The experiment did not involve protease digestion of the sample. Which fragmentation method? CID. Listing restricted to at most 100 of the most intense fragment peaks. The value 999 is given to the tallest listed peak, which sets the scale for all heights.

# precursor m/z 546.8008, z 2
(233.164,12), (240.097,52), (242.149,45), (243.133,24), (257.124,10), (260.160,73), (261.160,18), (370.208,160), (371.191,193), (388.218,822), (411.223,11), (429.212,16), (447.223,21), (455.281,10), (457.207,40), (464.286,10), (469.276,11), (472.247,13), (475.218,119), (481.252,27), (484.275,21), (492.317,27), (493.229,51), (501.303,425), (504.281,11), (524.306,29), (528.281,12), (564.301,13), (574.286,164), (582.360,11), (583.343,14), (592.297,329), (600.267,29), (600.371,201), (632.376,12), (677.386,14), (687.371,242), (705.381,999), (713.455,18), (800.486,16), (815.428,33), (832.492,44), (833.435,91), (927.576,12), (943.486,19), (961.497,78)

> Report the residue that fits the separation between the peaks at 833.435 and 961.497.
With a residue mass of 128.059, glutamine (Q) matches the gap of 128.062.

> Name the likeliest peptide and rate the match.
EYSIVIQQL
Chance of being right: 99%

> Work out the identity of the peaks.
705.38 is b(6), 388.22 is y(3), 501.30 is y(4), 592.30 is b(5), 687.37 is b(6)-H2O, 600.37 is y(5), 371.19 is y(3)-NH3, 574.29 is b(5)-H2O, 370.21 is y(3)-H2O, 475.22 is b(4)-H2O, 833.44 is b(7), 961.50 is b(8), 260.16 is y(2), 493.23 is b(4), 242.15 is y(2)-H2O, 815.43 is b(7)-H2O, 243.13 is y(2)-NH3, 484.28 is y(4)-NH3, 943.49 is b(8)-H2O, 713.46 is y(6), 800.49 is y(7), 583.34 is y(5)-NH3, 677.39 is a(6), 564.30 is a(5), 469.28 is int VIQQ, 257.12 is int QQ

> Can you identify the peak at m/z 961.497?
m/z 961.497: b(8), the first 8 residues (EYSIVIQQ), charge 1+.